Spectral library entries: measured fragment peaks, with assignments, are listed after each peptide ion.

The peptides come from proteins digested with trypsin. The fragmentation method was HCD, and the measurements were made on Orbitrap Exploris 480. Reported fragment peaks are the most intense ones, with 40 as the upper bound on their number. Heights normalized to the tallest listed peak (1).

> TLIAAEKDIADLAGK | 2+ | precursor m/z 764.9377
104.053 (0.14)
110.072 (0.19)
120.081 (0.38)
129.103 (0.60) y1-18
130.087 (0.13) y1-17
136.077 (0.34)
143.119 (0.13)
147.114 (0.28) y1
185.130 (0.09) internal IA
186.124 (0.12) y2-18
187.145 (0.75) a2
204.136 (0.48) y2
209.104 (0.09)
215.140 (1.00) b2
275.171 (0.15) y3
328.226 (0.32) b3
357.215 (0.11) internal KDI
388.258 (0.20) y4
399.264 (0.19) b4
565.813 (0.21) y11(2+)
574.326 (0.13) y6
601.332 (0.33) y12(2+)
657.872 (0.39) y13(2+)
658.374 (0.44) y13(2+) 13C
687.407 (0.15) y7
802.435 (0.18) y8
842.463 (0.13) b8
852.218 (0.09)
856.461 (0.11)
927.485 (0.15)
930.536 (0.26) y9
998.511 (0.11)
999.539 (0.10)
1059.571 (0.27) y10
1130.601 (0.41) y11
1141.619 (0.18) b11
1201.649 (0.40) y12
1219.589 (0.10)
1314.732 (0.20) y13
1315.757 (0.18)
Estimated probability: 99%

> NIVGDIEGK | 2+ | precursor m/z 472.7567
101.071 (0.06)
120.081 (0.12)
129.102 (0.05) y1-18
141.103 (0.04)
147.114 (0.03) y1
155.119 (0.09)
159.076 (0.04) internal EG-28
159.092 (0.05)
183.113 (0.12)
185.165 (0.13) internal IV-28
187.071 (0.04) internal EG
200.140 (1.00) a2
204.135 (0.13) y2
213.160 (0.09) internal IV
227.176 (0.04)
228.134 (0.27) b2
242.150 (0.15)
243.134 (0.12) internal IE
260.161 (0.14)
260.198 (0.05)
272.124 (0.04) internal VGD
286.140 (0.04) internal GDI
302.151 (0.04)
315.166 (0.07) y3-18
327.204 (0.04) b3
330.153 (0.07)
333.177 (0.12) y3
341.218 (0.08)
357.215 (0.03)
415.183 (0.04) internal GDIE
420.729 (0.03)
446.262 (0.12) y4
455.731 (0.07)
514.249 (0.05)
561.288 (0.04) y5
618.310 (0.45) y6
646.378 (0.19)
717.378 (1.00) y7
759.468 (0.04)
840.449 (0.09)
Estimated probability: 99%